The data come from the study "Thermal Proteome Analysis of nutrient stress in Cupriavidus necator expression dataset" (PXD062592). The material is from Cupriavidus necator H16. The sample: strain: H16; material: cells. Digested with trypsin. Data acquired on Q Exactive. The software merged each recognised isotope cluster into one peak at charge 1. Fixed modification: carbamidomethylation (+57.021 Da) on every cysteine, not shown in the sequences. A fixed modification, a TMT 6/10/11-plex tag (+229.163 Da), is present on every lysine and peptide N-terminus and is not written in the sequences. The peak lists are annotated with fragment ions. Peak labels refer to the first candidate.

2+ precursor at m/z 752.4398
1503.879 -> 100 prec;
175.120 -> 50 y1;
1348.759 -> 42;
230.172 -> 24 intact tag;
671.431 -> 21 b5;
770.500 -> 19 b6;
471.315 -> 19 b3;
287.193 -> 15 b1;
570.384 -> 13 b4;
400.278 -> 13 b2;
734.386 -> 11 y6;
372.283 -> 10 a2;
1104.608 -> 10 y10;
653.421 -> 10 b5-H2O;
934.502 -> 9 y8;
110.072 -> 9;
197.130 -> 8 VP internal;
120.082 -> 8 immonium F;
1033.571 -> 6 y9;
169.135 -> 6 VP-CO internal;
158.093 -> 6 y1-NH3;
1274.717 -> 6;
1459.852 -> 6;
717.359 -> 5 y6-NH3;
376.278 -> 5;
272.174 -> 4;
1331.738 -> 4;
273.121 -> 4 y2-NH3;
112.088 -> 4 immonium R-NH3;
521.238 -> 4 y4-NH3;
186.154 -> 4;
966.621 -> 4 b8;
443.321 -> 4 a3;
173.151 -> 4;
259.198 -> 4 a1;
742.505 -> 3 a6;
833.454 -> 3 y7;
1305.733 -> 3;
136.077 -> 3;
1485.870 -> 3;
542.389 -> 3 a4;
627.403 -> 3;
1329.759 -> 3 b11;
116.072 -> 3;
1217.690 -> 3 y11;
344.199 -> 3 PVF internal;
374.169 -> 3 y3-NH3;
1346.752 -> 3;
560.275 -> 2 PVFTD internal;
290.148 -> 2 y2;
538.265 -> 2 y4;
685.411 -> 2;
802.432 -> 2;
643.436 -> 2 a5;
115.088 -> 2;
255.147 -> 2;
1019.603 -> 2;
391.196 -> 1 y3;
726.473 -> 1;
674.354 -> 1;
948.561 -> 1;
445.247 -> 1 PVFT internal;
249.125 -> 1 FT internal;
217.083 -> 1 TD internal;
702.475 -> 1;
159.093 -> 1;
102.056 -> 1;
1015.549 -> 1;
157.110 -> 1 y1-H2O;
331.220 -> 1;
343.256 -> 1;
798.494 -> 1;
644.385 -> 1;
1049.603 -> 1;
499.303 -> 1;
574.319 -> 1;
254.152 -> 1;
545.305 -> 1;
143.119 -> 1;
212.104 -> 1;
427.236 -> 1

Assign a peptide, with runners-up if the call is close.
GLAVTVPVFTDR (99%)

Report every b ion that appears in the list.
b1, b2, b3, b4, b5, b6, b8 and b11.

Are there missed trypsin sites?
Count: 0.

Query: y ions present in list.
y1, y2, y3, y4, y6, y7, y8, y9, y10 and y11.